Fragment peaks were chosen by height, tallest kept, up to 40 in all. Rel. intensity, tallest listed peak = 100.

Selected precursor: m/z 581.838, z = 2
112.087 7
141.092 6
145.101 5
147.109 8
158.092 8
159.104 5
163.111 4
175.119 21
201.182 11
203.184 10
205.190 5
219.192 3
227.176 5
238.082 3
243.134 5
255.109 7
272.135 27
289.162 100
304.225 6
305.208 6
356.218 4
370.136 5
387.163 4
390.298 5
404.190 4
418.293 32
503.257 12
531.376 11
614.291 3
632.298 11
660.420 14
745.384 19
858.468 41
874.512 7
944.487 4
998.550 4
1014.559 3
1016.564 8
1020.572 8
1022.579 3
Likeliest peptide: (+304.21)-LLEVDNR
Certainty: confident
Other possibilities: n/a
Modifications: an iTRAQ 8-plex tag on the N-terminus
Chemical formula: C43[13C]7H87N14[15N]O16
Share of listed intensity explained: 64%
Bonds covered: 6 of 6
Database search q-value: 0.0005
Precursor neutral mass: 1161.661 Da
Peak labels:
ion	m/z
immonium R-NH3	112.087
y1-NH3	158.092
y1	175.119
internal LE	243.134
y2-NH3	272.135
y2	289.162
y3-NH3	387.163
a1	390.298
y3	404.190
b1	418.293
y4	503.257
b2	531.376
y5-H2O	614.291
y5	632.298
b3	660.420
y6	745.384
b5	874.512

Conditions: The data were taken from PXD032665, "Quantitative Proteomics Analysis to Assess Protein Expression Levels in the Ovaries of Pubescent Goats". Biological source: Capra hircus. Sample details: strain: Anhui white goat; material: ovary; itraq mix: prepubertal and pubertal ovaries. Enzyme used for proteolysis: trypsin. Spectrometer: Q Exactive HF.